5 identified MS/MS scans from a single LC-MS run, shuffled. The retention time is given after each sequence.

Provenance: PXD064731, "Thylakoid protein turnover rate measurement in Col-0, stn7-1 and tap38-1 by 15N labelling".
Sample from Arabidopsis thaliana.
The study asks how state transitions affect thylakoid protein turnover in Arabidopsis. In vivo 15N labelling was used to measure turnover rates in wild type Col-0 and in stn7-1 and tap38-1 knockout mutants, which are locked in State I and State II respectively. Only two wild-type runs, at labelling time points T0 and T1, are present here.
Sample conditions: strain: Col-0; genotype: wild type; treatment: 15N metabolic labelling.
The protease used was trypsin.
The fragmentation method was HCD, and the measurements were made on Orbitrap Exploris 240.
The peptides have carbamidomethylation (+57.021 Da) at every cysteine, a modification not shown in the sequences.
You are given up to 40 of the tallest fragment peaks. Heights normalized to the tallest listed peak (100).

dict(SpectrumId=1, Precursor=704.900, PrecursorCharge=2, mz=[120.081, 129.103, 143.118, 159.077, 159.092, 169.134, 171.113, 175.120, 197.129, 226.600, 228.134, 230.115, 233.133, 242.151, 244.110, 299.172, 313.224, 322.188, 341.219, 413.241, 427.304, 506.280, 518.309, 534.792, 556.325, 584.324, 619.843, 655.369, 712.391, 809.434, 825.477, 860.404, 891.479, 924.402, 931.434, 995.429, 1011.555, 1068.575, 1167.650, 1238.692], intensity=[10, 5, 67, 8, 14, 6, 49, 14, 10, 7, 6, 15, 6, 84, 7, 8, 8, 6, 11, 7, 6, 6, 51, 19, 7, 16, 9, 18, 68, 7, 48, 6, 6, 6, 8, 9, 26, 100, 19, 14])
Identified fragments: 175.120: y1 +R; 322.188: y2 +F; 518.309: y4 +PV; 655.369: y5 +H; 712.391: y6 +G; 825.477: y7 +L; 413.241: y7(2+); 1011.555: y8 +W; 506.280: y8(2+); 1068.575: y9 +G; 534.792: y9(2+); 1167.650: y10 +V; 1238.692: y11 +A; 619.843: y11(2+); 171.113: b2 +GI; 242.151: b3 +A; 341.219: b4 +V; 584.324: b6 +GW; 891.479: b9 +LGH; 143.118: a2; 313.224: a4; 556.325: a6; 169.134: int(PV-CO); 197.129: int(PV); 228.134: int(AVG); 244.110: int(GW); 120.081: Imm-F; 159.092: Imm-W
Possible identities: {"GIAVGWLGHPVFR": "99%"}
Elution time: 50.6 minutes

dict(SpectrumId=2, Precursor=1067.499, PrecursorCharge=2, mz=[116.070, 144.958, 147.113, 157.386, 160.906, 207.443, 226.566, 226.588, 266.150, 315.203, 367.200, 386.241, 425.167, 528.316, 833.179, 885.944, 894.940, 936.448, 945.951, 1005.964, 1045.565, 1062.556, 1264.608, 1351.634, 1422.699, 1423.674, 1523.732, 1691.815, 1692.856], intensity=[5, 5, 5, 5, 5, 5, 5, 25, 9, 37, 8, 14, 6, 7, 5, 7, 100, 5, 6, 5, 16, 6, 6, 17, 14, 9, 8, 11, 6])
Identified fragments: 147.113: y1 +K; 315.203: y3 +PA; 386.241: y4 +A; 528.316: y6 +AA; 1062.556: y12; 1264.608: y14 +SD; 1351.634: y15 +S; 1523.732: y17 +TA; 1691.815: y19 +PA; 894.940: y20(2+) +P; 885.944: y20-H2O(2+); 936.448: y21-H2O(2+); 425.167: b4-H2O; 266.150: int(PPA); 367.200: int(TPPA)
Possible identities: {"EDTPPATASSDSSSTTAAAAPAK": "99%"}
Elution time: 20.7 minutes

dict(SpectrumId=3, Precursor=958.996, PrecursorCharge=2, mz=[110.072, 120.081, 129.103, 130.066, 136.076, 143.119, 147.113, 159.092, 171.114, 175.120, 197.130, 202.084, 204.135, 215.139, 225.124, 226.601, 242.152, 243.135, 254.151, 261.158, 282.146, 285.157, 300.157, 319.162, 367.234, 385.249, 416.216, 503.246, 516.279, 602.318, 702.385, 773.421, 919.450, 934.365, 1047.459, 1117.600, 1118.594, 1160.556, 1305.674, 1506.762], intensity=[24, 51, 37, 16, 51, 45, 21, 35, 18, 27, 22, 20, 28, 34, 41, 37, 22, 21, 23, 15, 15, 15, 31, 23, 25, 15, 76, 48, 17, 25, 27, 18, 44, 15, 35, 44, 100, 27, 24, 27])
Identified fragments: 147.113: y1 +K; 204.135: y2 +G; 319.162: y3 +N(+0.98); 416.216: y4 +P; 503.246: y5 +S; 602.318: y6 +V; 1117.600: y11; 243.135: b2 +EL; 300.157: b3 +G; 129.103: y1-H2O; 225.124: b2-H2O; 282.146: b3-H2O; 215.139: a2; 285.157: int(GIN); 120.081: Imm-F; 159.092: Imm-W
Possible identities: {"ELGINSWPTFAVVSPN(+0.98)GK": "98%"}
Elution time: 74.4 minutes

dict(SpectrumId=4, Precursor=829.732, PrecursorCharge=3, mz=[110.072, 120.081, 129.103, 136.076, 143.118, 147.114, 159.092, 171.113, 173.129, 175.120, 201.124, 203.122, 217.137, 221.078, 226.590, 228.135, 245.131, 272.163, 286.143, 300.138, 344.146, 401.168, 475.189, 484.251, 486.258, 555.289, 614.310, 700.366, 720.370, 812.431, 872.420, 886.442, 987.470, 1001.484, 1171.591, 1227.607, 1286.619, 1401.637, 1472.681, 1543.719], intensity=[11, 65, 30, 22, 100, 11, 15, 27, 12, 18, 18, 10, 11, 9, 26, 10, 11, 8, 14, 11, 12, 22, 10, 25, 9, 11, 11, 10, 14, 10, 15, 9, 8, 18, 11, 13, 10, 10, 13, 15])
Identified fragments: 147.114: y1 +K; 700.366: y5; 886.442: y6 +W; 1001.484: y7 +D; 1171.591: y9 +GI; 1286.619: y10 +D; 1401.637: y11 +N(+0.98); 1472.681: y12 +A; 1543.719: y13 +A; 872.420: y15(2+) +SL; 987.470: y17(2+) +MV; 171.113: b2 +GI; 286.143: b3 +D; 401.168: b4 +D; 129.103: y1-H2O; 143.118: a2; 173.129: int(SL-CO); 201.124: int(SL); 217.137: int(IM-CO); 245.131: int(IM); 272.163: int(SLA); 344.146: int(IDD); 475.189: int(DDIM); 120.081: Imm-F; 136.076: Imm-Y; 159.092: Imm-W
Possible identities: {"GIDDIMVSLAAN(+0.98)DGIDWFDYKK": "99%"}
Elution time: 89.0 minutes

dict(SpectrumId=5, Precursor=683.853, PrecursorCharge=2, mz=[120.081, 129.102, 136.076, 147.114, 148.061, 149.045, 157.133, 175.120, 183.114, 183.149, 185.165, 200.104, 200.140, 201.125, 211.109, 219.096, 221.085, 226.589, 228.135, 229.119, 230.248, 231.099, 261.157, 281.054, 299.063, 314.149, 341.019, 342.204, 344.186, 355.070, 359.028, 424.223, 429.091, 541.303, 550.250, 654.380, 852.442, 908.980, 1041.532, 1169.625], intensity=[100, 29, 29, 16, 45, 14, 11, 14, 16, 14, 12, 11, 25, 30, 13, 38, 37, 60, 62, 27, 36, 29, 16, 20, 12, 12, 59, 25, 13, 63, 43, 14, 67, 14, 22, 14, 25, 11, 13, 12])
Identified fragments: 148.061: y1 +E; 219.096: y2 +A; 550.250: y5 +PSF; 229.119: b2 +DL; 342.204: b3 +L; 541.303: b5 +AQ; 654.380: b6 +L; 211.109: b2-H2O; 201.125: a2; 120.081: Imm-F; 136.076: Imm-Y
Possible identities: {"DLLAQLYPSFAE": "99%"}
Elution time: 93.7 minutes